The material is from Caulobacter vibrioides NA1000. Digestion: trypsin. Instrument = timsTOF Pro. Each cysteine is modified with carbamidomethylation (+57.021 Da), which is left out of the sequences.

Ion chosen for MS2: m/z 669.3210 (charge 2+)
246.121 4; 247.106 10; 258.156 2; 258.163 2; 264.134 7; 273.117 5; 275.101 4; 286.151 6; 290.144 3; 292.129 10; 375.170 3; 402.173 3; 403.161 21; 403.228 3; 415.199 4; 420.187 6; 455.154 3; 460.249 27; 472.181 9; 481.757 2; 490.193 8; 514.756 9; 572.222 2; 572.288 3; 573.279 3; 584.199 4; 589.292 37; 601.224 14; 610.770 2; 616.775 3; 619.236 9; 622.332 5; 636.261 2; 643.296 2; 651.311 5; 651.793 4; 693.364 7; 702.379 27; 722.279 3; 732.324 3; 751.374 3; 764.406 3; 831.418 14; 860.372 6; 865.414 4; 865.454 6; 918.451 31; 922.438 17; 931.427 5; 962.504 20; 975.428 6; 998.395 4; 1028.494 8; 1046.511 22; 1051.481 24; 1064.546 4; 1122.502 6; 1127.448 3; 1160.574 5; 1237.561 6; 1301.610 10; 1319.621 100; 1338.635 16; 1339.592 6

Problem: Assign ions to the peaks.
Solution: 589.292 y5, 918.451 y8, 460.249 y4, 702.379 y6, 1046.511 y9, 403.161 b3-NH3, 831.418 y7, 292.129 b2, 514.756 y9-H2O 2+, 619.236 b5-NH3, 1028.494 y9-H2O, 490.193 b4-NH3, 264.134 a2, 860.372 b7-H2O, 420.187 b3, 273.117 y2-NH3, 275.101 b2-NH3, 402.173 b3-H2O, 403.228 y3, 732.324 b6-NH3, 290.144 y2, 636.261 b5

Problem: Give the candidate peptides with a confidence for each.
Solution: QYQSEIEGIDR (99%)

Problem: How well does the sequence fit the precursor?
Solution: Referenced to the computed m/z of 669.3202, the error is +1.1 ppm.